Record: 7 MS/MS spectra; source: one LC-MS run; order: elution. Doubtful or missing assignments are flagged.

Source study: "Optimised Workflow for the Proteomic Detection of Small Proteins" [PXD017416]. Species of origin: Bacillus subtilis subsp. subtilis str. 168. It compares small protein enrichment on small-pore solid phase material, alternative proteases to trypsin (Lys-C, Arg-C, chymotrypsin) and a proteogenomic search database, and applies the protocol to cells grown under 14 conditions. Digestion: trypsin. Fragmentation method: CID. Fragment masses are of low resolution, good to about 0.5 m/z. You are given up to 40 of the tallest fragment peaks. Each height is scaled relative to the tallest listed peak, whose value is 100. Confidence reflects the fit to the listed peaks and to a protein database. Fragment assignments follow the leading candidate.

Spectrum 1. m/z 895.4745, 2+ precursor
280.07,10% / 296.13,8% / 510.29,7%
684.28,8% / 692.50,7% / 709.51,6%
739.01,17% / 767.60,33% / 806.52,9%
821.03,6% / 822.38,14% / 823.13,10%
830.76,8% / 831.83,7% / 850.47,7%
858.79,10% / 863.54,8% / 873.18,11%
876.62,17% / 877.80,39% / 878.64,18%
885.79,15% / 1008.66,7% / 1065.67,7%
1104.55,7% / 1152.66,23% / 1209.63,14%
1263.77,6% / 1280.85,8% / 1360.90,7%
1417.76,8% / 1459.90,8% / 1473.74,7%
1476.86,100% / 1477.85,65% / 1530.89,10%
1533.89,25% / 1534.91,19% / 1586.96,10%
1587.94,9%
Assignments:
- 850.47: y7
- 1065.67: y9 +NT
- 1152.66: y10 +S
- 1280.85: y11 +Q
- 1476.86: y13 +PV
- 739.01: y13++
- 510.29: b4
- 1417.76: b12
- 709.51: b12++
- 1530.89: b13 +I
- 1263.77: y11-NH3
- 1459.90: y13-NH3
- 1586.96: y14-H2O
- 296.13: b2-H2O
- 822.38: b7-NH3 or b14++
- 1477.85: y13 iso1
- 1587.94: y14-H2O iso1
Proposed peptides:
#1 (cam)-KQPVQSNTTNFDILK - fair
#2 K(cam)QPVQSNTTNFDILK - speculative

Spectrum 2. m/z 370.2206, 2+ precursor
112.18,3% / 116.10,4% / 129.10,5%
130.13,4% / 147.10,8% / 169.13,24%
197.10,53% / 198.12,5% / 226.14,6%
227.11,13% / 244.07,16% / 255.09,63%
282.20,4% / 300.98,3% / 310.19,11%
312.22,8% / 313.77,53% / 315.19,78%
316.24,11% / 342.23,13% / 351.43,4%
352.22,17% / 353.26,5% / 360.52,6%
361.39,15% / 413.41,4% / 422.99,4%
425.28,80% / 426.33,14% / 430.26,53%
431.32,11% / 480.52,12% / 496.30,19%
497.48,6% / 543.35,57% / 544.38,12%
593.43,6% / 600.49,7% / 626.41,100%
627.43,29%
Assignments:
- 147.10: y1 +K
- 244.07: y2 +P
- 315.19: y3 +A
- 430.26: y4 +D
- 543.35: y5 +I
- 197.10: b2 +(+26)-LG
- 310.19: b3 +I
- 425.28: b4 +D
- 496.30: b5 +A
- 593.43: b6 +P
- 129.10: y1-H2O
- 226.14: y2-H2O
- 227.11: y2-NH3
- 112.18: a1
- 169.13: a2
- 282.20: a3
- 361.39: prec-H2O++
- 426.33: b4 iso1
- 431.32: y4 iso1
- 497.48: b5 iso1
- 544.38: y5 iso1
Proposed peptides:
#1 (+26)-LGIDAPK - fair

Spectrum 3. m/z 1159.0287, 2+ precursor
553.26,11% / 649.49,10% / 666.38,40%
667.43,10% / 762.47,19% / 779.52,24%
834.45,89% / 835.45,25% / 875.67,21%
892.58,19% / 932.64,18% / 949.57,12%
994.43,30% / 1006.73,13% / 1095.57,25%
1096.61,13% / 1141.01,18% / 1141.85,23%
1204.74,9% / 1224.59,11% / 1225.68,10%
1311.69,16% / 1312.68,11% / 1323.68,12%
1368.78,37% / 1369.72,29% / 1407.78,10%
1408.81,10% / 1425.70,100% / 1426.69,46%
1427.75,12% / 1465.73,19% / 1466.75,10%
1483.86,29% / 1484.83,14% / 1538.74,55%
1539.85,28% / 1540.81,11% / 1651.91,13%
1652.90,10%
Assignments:
- 834.45: y8
- 994.43: y9 +C(cam)
- 1095.57: y10 +T
- 1224.59: y11 +E
- 1311.69: y12 +S
- 1368.78: y13 +G
- 1425.70: y14 +G
- 1538.74: y15 +L
- 1651.91: y16 +I
- 553.26: b4
- 666.38: b5 +L
- 779.52: b6 +I
- 892.58: b7 +L
- 949.57: b8 +G
- 1006.73: b9 +G
- 1323.68: b12 +SET
- 1483.86: b13 +C(cam)
- 649.49: b5-NH3
- 762.47: b6-NH3
- 875.67: b7-NH3
- 932.64: b8-NH3
- 1204.74: b11-H2O
- 1465.73: b13-H2O
- 667.43: b5 iso1
- 835.45: y8 iso1
- 1096.61: y10 iso1
- 1225.68: y11 iso1
- 1312.68: y12 iso1
- 1369.72: y13 iso1
- 1426.69: y14 iso1
- 1484.83: b13 iso1
- 1539.85: y15 iso1
- 1652.90: y16 iso1
Proposed peptides:
#1 (cam)-GYFQLILGGSETC(cam)PSC(cam)QGTGK - tentative

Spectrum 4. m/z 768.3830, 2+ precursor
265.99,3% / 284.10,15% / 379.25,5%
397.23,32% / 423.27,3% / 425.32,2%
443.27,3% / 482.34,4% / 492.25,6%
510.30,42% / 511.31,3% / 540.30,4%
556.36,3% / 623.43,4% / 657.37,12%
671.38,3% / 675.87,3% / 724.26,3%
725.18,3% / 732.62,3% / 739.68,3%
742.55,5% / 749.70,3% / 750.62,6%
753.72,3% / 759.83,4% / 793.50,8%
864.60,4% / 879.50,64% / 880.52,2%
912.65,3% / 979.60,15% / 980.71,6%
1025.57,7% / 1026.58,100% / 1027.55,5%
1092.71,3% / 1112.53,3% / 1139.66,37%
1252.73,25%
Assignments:
- 425.32: y3 +YDK
- 540.30: y4 +D
- 879.50: y7 +PEI
- 1026.58: y8 +F
- 1139.66: y9 +I
- 1252.73: y10 +L
- 284.10: b2 +(+26)-EQ
- 397.23: b3 +L
- 510.30: b4 +I
- 657.37: b5 +F
- 379.25: b3-H2O
- 492.25: b4-H2O
- 979.60: b8-NH3
- 482.34: a4
- 511.31: b4 iso1
- 880.52: y7 iso1
- 980.71: b8-NH3 iso1
- 1027.55: y8 iso1
Proposed peptides:
#1 (+26)-EQLIFPEIDYDK - fair

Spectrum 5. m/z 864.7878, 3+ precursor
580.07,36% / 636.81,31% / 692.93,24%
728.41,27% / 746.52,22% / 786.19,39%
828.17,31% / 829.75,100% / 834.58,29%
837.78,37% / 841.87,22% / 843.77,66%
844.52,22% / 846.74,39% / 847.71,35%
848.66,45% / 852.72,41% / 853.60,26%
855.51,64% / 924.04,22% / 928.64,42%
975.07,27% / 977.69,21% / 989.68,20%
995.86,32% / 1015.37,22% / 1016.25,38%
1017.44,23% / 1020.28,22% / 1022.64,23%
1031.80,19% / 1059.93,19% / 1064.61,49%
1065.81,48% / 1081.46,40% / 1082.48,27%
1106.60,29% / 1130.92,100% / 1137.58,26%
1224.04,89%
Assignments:
- 746.52: y7
- 1022.64: y9 +YL
- 1137.58: y10 +D
- 580.07: b10++
- 636.81: b11++ +L
- 692.93: b12++ +I
- 786.19: b14++ +AD
- 924.04: b16++ +YL
- 1031.80: b18++ +TN
- 1081.46: b19++ +V
- 1130.92: b20++ +V
- 1224.04: b22++ +GE
- 728.41: b13++ or y7-H2O
Proposed peptides:
#1 (+26)-VFRHTAAYDALIADYLTNVVGEK - fair

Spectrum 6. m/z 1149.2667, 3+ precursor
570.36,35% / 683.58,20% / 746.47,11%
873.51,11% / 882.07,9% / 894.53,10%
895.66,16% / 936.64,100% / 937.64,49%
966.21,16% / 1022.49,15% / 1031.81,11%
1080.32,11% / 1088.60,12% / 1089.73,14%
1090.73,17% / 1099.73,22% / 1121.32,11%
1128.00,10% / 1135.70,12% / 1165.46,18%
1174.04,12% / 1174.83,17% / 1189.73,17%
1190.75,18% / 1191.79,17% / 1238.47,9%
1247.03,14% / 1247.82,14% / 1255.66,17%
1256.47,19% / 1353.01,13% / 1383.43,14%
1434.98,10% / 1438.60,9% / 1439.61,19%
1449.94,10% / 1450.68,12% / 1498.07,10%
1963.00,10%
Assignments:
- 570.36: y5
- 683.58: y6 +L
- 936.64: y9 +PGV
- 1099.73: y10 +Y
- 1498.07: y14
- 1449.94: y28++
- 746.47: b7
- 1247.82: b12
- 882.07: b17++
- 1031.81: b20++ +SVI
- 1174.04: b23++ +DLG
- 1255.66: b24++ +Y
- 1438.60: b28++
- 966.21: b19-H2O++
- 1022.49: b20-H2O++
- 1080.32: b21-H2O++
- 937.64: y9 iso1
Proposed peptides:
#1 (+26)-IFSSSPTPFGAEANTQTSVIDLGYPGVLPVLNK - speculative

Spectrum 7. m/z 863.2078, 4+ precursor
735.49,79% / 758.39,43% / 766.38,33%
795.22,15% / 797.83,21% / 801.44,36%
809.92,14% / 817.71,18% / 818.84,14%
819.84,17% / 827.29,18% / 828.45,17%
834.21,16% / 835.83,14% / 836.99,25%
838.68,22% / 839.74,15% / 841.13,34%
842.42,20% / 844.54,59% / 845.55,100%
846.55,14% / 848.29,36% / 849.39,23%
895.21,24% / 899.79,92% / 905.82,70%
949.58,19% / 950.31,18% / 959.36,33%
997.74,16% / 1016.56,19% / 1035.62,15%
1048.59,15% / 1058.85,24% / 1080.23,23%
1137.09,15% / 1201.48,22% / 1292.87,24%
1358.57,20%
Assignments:
- 735.49: y7
- 848.29: y8 +I
- 949.58: y9 +T
- 1048.59: y10 +V
- 801.44: b7
- 766.38: b13++
- 809.92: b14++ +S
- 845.55: b15++ +A
- 895.21: b16++ +V
- 1080.23: b20++
- 1137.09: b21++ +I
- 758.39: b21+++
- 1201.48: b22++ +E
- 905.82: b25+++ +VTI
- 959.36: b17++ or y19++
- 849.39: y8 iso1
Proposed peptides:
#1 RTDVLESRIYNIASAVQGGQIEVTIPEYAGAK at M+1 - fair
#2 RTDVLESRIYNIASAVQ(deam)GGQIEVTIPEYAGAK - speculative